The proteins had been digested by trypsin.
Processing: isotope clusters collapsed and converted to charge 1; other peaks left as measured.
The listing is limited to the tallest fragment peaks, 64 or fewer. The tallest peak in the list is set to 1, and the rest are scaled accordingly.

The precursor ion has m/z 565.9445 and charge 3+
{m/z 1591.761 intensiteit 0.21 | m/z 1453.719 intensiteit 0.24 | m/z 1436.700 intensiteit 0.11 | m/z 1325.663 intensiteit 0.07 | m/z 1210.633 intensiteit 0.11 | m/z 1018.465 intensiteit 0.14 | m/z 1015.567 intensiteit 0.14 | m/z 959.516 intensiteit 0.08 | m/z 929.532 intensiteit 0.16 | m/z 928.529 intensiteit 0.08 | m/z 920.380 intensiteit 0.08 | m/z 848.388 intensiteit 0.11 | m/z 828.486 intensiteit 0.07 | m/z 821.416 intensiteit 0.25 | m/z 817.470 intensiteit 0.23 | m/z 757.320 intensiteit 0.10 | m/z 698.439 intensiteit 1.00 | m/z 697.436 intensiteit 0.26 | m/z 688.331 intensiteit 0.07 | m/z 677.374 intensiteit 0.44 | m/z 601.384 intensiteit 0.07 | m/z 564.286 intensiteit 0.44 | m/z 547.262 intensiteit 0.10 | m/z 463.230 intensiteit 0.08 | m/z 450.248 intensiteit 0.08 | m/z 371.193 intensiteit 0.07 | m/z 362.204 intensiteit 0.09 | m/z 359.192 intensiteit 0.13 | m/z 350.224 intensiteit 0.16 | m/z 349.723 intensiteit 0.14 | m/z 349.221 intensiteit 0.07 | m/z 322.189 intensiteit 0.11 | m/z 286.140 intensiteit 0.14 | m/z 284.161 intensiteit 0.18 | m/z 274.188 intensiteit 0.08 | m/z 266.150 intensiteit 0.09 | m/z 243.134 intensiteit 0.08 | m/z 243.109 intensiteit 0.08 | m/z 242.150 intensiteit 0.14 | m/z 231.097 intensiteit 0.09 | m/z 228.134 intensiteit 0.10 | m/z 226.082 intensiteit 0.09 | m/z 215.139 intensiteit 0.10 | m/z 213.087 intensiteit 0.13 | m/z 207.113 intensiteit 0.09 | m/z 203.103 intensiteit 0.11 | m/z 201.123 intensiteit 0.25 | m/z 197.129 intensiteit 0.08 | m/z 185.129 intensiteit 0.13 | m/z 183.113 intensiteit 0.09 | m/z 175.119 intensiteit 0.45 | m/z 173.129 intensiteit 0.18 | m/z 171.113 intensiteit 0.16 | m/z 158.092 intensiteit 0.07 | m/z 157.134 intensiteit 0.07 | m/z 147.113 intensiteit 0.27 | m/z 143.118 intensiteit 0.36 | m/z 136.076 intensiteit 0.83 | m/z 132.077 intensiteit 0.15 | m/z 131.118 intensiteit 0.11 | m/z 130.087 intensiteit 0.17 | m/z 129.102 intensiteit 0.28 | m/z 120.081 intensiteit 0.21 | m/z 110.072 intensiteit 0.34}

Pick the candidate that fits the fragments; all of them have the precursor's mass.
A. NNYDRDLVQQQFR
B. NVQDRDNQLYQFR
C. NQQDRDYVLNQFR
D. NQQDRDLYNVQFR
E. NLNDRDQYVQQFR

Which one? C, NQQDRDYVLNQFR.

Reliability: 99%
Matched peaks: 136.08 = immonium Y, 175.12 = y1, 564.29 = y4, 677.37 = y5, 1453.72 = y11, 120.08 = immonium F, 1436.70 = y11-NH3, 322.19 = y2, 1210.63 = y9, 547.26 = y4-NH3, 757.32 = b6, 226.08 = b2-NH3, 243.11 = b2, 920.38 = b7, 450.25 = y3, 158.09 = y1-NH3, 1325.66 = y10